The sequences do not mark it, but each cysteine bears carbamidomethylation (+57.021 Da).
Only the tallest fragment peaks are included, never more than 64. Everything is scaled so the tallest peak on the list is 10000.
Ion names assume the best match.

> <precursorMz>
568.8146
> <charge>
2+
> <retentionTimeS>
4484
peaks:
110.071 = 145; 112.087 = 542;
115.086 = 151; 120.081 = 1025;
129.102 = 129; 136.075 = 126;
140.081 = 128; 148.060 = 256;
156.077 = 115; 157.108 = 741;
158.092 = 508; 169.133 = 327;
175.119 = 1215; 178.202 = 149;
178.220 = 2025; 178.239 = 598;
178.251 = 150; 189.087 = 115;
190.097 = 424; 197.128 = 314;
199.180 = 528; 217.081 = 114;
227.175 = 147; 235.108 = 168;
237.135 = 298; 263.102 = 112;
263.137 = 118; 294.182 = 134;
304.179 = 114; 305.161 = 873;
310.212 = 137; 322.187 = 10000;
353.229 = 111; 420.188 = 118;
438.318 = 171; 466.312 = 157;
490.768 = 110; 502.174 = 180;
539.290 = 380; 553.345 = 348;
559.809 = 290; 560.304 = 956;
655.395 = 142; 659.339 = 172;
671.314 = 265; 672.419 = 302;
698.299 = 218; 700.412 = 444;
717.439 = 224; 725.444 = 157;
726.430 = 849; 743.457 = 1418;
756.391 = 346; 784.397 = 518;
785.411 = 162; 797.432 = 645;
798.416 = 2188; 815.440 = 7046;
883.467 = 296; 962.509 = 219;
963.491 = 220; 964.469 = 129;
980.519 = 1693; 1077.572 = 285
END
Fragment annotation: y2 322.187, b7 815.440, b7-NH3 798.416, y8 980.519, y1 175.119, immonium F 120.081, p-NH3 2+ 560.304, y2-NH3 305.161, y1-H2O 157.108, b7-H2O 797.432, immonium R-NH3 112.087, y6 784.397, y1-NH3 158.092, b6 700.412, b5 553.345, int(PV-CO) 169.133, int(PV) 197.128, a6 672.419, b2-NH3 237.135, y7 883.467, p-H2O 2+ 559.809, y5 671.314, y8-NH3 963.491, b8 962.509, int(PVLSFD) 659.339, a4 438.318, int(SF) 235.108, b4 466.312, int(PVL) 310.212, y3-NH3 420.188, y2-H2O 304.179, int(FD) 263.102, b3 353.229, y8 2+ 490.768
Leading candidate: RPVLSFDFR (0.99)
Modifications: none
Formula: C53H81N15O13
Error: +0.7 ppm
Cleavages seen: 8 of 8
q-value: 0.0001
Neutral mass: 1135.615 Da
Residues the ladder does not order: none

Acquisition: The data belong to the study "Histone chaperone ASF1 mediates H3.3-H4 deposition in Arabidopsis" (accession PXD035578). Material from Arabidopsis thaliana was analysed. Sample conditions: strain: Col-0; method: IP-MS, 140 min gradient, Orbitrap. Digest: trypsin. Frag. method: HCD.